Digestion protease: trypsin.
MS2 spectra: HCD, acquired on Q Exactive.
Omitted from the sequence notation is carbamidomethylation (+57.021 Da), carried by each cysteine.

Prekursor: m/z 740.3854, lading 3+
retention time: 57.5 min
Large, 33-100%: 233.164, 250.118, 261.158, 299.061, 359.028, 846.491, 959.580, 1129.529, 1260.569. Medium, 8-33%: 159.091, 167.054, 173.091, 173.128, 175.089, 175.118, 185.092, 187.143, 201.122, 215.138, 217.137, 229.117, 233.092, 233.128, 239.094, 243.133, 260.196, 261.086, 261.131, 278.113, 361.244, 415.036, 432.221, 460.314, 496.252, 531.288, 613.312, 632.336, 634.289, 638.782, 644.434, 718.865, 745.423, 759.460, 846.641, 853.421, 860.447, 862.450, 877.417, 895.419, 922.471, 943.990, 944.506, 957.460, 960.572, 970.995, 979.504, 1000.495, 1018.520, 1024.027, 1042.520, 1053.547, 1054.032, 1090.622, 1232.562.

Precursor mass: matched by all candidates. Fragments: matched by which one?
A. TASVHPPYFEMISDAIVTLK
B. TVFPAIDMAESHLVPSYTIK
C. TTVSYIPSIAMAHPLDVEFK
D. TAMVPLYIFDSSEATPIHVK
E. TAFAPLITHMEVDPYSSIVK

A, TASVHPPYFEMISDAIVTLK.

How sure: 99%
Annotated peaks:
mz,ion
173.091,b2
260.196,y2
361.244,y3
460.314,y4
496.252,b5
634.289,int. PPYFE
644.434,y6
759.460,y7
846.491,y8
853.421,b8
862.450,y15 2+
922.471,y16-NH3 2+
959.580,y9
1000.495,b9
1024.027,y18 2+
1090.622,y10
1129.529,b10
1260.569,b11